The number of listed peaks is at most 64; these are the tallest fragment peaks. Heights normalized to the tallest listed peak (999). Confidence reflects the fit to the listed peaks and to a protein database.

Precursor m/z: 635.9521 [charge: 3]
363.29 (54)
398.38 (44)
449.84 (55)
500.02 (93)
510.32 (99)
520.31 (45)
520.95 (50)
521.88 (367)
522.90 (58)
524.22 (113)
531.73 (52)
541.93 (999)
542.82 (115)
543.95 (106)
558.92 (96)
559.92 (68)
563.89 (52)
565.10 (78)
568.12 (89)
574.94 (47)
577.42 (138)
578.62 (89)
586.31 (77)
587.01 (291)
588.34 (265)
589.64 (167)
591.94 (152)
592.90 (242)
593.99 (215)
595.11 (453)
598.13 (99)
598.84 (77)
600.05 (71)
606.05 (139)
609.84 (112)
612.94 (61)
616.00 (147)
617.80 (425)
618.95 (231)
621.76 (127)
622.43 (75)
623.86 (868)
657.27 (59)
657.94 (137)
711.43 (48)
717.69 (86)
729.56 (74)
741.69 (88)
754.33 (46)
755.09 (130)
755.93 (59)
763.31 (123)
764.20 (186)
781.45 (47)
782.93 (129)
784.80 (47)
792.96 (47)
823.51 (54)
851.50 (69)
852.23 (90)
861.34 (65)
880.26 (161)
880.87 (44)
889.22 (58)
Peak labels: 595.11: y_11++, 588.34: b_6+, 589.64: b_11++, 657.94: b_12++, 755.09: b_14++, 852.23: b_16++
Peptide call: [+57.0215]-AAGHGHEHGHEHGHGHGK [0.60]; else AAGHGH[+57.0215]EHGHEHGHGHGK [0.05]; else AAGH[+57.0215]GHEHGHEHGHGHGK [0.05]; else AAGHGHEHGH[+57.0215]EHGHGHGK [0.05]

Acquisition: The origin of the sample is Mus musculus. The peptides come from proteins digested with trypsin. Fragmentation by CID; spectra measured on LTQ Orbitrap Elite. Fragment m/z values are accurate only to about 0.5.